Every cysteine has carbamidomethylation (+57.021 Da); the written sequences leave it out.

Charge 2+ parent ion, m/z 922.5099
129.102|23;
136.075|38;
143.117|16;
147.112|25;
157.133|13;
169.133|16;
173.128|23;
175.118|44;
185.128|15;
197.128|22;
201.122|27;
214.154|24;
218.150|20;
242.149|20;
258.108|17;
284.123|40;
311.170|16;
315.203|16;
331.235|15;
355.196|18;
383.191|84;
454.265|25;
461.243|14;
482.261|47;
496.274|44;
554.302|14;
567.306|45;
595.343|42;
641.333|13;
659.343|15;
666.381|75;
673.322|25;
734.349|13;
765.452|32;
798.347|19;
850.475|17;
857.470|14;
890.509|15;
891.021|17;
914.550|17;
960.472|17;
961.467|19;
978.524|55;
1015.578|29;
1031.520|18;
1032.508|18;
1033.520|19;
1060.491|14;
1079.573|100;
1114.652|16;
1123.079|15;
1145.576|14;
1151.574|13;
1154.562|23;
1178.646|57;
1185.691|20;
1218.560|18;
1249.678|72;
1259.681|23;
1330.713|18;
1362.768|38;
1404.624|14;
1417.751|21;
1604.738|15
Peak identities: 147.112 [y1+ +K], 218.150 [y2+ +A], 331.235 [y3+ +L], 850.475 [y8+], 978.524 [y10+ +GA], 1079.573 [y11+ +T], 1178.646 [y12+ +V], 1249.678 [y13+ +A], 1362.768 [y14+ +L], 197.128 [b2+ +VP], 383.191 [b4+ +AD], 482.261 [b5+ +V], 595.343 [b6+ +L], 666.381 [b7+ +A], 765.452 [b8+ +V], 129.102 [y1-H2O+], 201.122 [y2-NH3+], 1015.578 [y11-CH4SO+], 1114.652 [y12-CH4SO+], 169.133 [a2+], 355.196 [a4+], 454.265 [a5+], 890.509 [prec-CH4SO++], 157.133 [internal-LA-CO], 185.128 [internal-LA], 284.123 [internal-PAD], 496.274 [internal-PADVL]
Suggested sequence: VPADVLAVTGASM(+15.99)ATLLAK, 0.99
PTMs: oxidation on M13
Formula: C81H142N20O26S
Backbone bonds with an ion: 11 of 18
Observed mass: 1843.005 Da

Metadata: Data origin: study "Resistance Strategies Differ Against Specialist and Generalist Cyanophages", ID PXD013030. Conditions of this sample: organism: Synechococcus; treatment: cyanophage infection. The proteins underwent trypsin digestion. Acquisition: HCD on Q Exactive.